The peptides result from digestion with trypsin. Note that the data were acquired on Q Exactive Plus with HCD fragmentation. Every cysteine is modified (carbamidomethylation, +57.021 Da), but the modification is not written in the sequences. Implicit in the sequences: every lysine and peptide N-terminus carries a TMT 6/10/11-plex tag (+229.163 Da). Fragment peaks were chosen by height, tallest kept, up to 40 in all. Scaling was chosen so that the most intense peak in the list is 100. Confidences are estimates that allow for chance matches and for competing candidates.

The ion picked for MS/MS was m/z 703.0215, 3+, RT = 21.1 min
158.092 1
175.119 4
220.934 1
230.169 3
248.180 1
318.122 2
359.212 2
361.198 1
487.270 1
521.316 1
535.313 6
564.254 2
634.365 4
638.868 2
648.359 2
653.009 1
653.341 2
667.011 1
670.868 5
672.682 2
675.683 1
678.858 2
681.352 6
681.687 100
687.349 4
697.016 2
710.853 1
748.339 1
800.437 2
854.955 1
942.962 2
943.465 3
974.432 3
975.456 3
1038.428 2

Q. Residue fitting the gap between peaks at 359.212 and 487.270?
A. The peaks are 128.058 apart, matching glutamine (Q) with residue mass 128.059.

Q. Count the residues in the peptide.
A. The peptide has 15 residues.

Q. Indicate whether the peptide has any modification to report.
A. Yes, it carries oxidation on M10.

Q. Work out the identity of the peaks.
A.
175.119  y1 +R
564.254  y4 +TQC
1038.428  y8
710.853  y11²⁺ +LLR
359.212  b1 +E
487.270  b2 +Q
687.349  b4 +AE
800.437  b5 +L
535.313  b7²⁺ +LR
648.359  b9²⁺ +PE
158.092  y1-NH3
318.122  y2-NH3
748.339  y6-CH4SO
974.432  y8-CH4SO
678.858  y11-CH4SO²⁺
681.687  precursor-CH4SO³⁺
697.016  precursor-H2O³⁺
230.169  cleaved tag

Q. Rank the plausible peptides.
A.
* EQAELLRPEM(+15.99)TTQCR (very strong, 99%)